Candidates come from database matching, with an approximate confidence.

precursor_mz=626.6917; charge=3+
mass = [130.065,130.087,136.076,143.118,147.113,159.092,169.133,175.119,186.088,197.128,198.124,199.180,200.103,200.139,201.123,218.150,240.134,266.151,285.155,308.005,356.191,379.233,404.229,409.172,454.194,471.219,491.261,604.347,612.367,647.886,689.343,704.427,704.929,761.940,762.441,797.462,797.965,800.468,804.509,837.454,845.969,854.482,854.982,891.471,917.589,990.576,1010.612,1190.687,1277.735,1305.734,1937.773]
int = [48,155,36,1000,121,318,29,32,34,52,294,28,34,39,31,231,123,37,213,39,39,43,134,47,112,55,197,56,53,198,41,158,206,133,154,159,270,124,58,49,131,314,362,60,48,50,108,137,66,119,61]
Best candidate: [Carbamidomethyl]-INADIAGRPLPVISWAK
Posterior probability: 85%
Lower-ranked matches: none of these [15%]
PTMs: carbamidomethylation on the N-terminus
Monoisotopic mass: 1877.0523 Da
Intensity explained: 79%
Bonds covered: 13 of 16
Protein: Titin (Ttn, A2ASS6)
Residues the ladder does not order: G7-R8, P9-L10, P11-V12
Fragment ions:
* 143.118 = a1
* 854.982 = y16(2+) isotope
* 159.092 = immonium W
* 854.482 = y16(2+)
* 797.965 = y15(2+) isotope
* 218.150 = y2
* 285.155 = b2
* 704.929 = y13(2+) isotope
* 647.886 = y12(2+)
* 491.261 = y4
* 797.462 = y15(2+)
* 704.427 = y13(2+)
* 130.087 = y1-NH3
* 762.441 = y14(2+) isotope
* 404.229 = y3
* 761.940 = y14(2+)
* 845.969 = y16-NH3(2+)
* 800.468 = y7
* 147.113 = y1
* 454.194 = b4-NH3
* 1010.612 = y9
* 1277.735 = y12-NH3
* 604.347 = y5
* 471.219 = b4
* 612.367 = y11(2+)
* 197.128 = internal-PV
* 200.139 = y2-H2O
* 356.191 = b3
* 186.088 = internal-NA
* 201.123 = y2-NH3
* 169.133 = internal-PV-CO

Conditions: The biological source of the sample is Mus musculus. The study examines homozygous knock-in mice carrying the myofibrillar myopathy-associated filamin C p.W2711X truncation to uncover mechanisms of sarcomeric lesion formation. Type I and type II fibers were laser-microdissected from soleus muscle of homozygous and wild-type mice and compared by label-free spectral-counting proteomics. Recorded for this sample: material: soleus muscle fiber sarcoplasm, laser-microdissected; extract: tryptic digest. Digestion was done with trypsin. For these measurements the instrument was Q Exactive.